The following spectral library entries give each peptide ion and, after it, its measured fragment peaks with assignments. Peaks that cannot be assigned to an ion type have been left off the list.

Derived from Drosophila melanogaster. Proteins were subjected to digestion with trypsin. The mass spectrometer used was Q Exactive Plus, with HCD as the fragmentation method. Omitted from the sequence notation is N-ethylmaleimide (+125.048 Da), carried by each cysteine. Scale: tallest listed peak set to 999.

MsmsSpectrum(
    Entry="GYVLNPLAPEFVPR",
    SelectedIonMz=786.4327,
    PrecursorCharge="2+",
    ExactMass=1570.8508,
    mz=[120.0811, 136.0758, 175.1190, 183.1492, 185.1650, 193.0973, 197.1289, 211.1442, 212.1031, 213.1599, 221.0923, 228.1344, 272.1718, 282.1812, 320.1607, 325.1865, 327.2029, 371.2405, 396.2244, 433.2447, 513.2931, 518.3087, 519.2911, 530.2613, 547.2888, 744.4042, 815.4416, 928.5288, 1025.5784, 1139.6211, 1252.7037],
    height=[131, 132, 75, 45, 32, 98, 29, 58, 35, 31, 290, 63, 99, 53, 408, 26, 43, 26, 31, 58, 111, 44, 34, 50, 25, 425, 153, 61, 999, 265, 81],
    annotation=["F immonium", "Y immonium", "y1+", "int. PL-CO", "int. VL-CO", "a2+", "int. VP", "int. PL", "int. NP", "int. VL", "b2+", "int. LN", "y2+", "int. PLA", "b3+", "int. LNP", "int. VLN", "y3+", "int. NPLA", "b4+", "y9++", "y4+", "a5+", "b5-NH3+", "b5+", "y6+", "y7+", "y8+", "y9+", "y10+", "y11+"]
)
How sure: 0.99

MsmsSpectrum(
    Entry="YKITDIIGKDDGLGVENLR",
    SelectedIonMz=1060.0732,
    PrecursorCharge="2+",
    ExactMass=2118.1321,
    mz=[175.1194, 228.1342, 292.1656, 330.1658, 402.2458, 405.2495, 443.2496, 531.2880, 621.3266, 687.3791, 734.4087, 847.4947, 857.4833, 857.9526, 904.5178, 914.4956, 972.5131, 1032.6099, 1051.0757, 1087.5397, 1147.6390, 1215.6393, 1262.6689, 1272.6548, 1385.7396, 1432.7570, 1498.8314, 1613.8457, 1714.8918],
    height=[294, 124, 177, 73, 92, 149, 104, 78, 240, 124, 369, 479, 539, 278, 86, 285, 273, 153, 309, 340, 85, 151, 227, 999, 450, 81, 221, 123, 154],
    annotation=["y1+", "int. NL", "b2+", "int. ITD", "y3+", "b3+", "int. ITDI", "y4+", "b5+", "y6+", "b6+", "b7+", "y8+", "y16++", "b8+", "y17++", "y9+", "b9+", "prec-H2O++", "y10+", "b10+", "y11+", "b11+", "y12+", "y13+", "b13+", "y14+", "y15+", "y16+"]
)
How sure: 0.99